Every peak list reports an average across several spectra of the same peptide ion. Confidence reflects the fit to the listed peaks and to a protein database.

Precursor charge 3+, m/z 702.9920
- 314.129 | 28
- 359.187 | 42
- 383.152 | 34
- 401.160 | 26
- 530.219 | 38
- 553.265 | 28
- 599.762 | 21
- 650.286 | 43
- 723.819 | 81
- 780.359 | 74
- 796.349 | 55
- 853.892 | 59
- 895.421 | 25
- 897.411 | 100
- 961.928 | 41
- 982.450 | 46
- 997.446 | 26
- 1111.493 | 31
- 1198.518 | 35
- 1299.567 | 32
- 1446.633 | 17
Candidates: {"[+42.0106]-AAESFLFTSESVNEGHPDK": "99%"}
Modifications: acetylation on the N-terminus; Share of listed intensity explained: 100%; Bonds covered: 14 of 18
Identified fragments: y3 +PDK (359.187); y5 +GH (553.265); y7 +NE (796.349); y8 +V (895.421); y9 +S (982.450); y10 +E (1111.493); y11 +S (1198.518); y11²⁺ (599.762); y12 +T (1299.567); y12²⁺ (650.286); y13 +F (1446.633); y13²⁺ (723.819); y14²⁺ +L (780.359); y15²⁺ +F (853.892); y16²⁺ +S (897.411); y17²⁺ +E (961.928); y18²⁺ +A (997.446); b3 +[+42.0106]-AAE (314.129); b4 +S (401.160); b4-H2O (383.152); b5-H2O (530.219)

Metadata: Derived from Zea mays. The data were collected using CID fragmentation.